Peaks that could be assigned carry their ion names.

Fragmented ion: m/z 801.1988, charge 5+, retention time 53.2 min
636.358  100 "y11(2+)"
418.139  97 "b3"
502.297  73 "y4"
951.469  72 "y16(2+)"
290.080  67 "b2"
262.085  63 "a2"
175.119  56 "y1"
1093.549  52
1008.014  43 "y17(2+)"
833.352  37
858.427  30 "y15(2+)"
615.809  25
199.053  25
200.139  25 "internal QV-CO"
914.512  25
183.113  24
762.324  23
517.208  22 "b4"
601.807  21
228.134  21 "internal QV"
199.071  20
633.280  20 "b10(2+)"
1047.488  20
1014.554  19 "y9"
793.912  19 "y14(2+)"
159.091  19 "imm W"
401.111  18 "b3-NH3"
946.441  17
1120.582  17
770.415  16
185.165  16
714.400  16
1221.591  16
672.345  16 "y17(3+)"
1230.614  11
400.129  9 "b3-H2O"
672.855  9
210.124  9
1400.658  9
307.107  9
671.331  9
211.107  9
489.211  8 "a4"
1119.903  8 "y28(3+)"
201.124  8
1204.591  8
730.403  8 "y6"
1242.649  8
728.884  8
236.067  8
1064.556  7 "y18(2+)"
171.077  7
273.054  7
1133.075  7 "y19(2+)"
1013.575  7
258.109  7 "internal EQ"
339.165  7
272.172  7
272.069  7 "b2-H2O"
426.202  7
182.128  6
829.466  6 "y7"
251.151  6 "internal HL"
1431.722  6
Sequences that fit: {"C[Carbamidomethyl]EQVQPGYFRPFLDHLIWEAEDTRGQVLDVVER": 0.99}
Chemical formula: C179H269N49O54S
Share of listed intensity explained: 62%
Source protein: Laminin subunit beta-2 (LAMB2, P55268)
Position in protein: 552-584
Measured neutral mass: 4000.958 Da
Another precursor seems to contribute: MRDVVLSIVNDLTIAESNC[Carbamidomethyl]PR/3 at m/z 801.41, with 272.172 y2, 714.400 b6, 833.352 y7, 914.512 b8, 946.441 y8, 1013.575 b9, 1047.488 y9, 1242.649 b11

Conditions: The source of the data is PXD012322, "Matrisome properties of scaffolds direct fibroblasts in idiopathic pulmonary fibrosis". The origin of the sample is Homo sapiens. Recorded for this sample: clinical group: healthy. The sample was digested using trypsin. Instrument = Q Exactive; fragmentation = HCD.